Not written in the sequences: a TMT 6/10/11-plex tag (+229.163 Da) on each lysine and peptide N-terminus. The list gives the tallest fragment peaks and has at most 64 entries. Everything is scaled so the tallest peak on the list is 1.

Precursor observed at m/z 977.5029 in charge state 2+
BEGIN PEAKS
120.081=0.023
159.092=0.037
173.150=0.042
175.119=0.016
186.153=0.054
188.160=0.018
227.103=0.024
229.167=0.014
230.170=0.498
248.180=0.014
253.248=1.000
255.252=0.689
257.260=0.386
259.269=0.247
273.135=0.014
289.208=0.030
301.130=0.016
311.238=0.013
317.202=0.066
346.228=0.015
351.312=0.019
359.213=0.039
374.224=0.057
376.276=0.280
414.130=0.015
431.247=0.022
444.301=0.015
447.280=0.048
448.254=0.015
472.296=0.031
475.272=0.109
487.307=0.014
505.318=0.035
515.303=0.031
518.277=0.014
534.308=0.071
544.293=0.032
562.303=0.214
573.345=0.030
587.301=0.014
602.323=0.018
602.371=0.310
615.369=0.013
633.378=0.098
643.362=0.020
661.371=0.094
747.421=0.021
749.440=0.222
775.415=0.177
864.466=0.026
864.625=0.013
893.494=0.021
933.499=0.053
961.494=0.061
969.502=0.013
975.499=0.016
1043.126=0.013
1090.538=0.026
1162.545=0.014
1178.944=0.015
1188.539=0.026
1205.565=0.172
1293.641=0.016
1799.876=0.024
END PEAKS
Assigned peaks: tag ion (230.17); y3 (602.37); y1 (376.28); y4 (749.44); b4 (562.30); b6 (775.42); b9 (1205.57); b3 (475.27); a5 (633.38); b5 (661.37); a4 (534.31); b1 (317.20); b7 (961.49); b2 (374.22); a7 (933.50); a3 (447.28); imm(W) (159.09); y2 (505.32); b4-H2O (544.29); a1 (289.21); b8 (1090.54); y5 (864.47); b9-NH3 (1188.54); imm(F) (120.08); a6 (747.42); b5-H2O (643.36); y6-H2O (975.50); y8 (1293.64); a2 (346.23); y2-H2O (487.31)
Top hit: SGTSVNWEDFPEK
Reliability: 0.99
Mods: only the fixed ones
Theoretical neutral mass: 1952.9886 Da
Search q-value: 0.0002
Source protein: Alpha-1,4 glucan phosphorylase (KIW84_011729, A0A9D5BFS4)
Location: 387-399
Protein's organism: Pisum sativum
Neutral mass: 1952.991 Da
Order not fixed by the main ion series: none

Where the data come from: The biological material was derived from Lathyrus oleraceus subsp. oleraceus. The sample: material: seed protein isolate. Enzyme used for proteolysis: trypsin. The spectra were recorded on Q Exactive.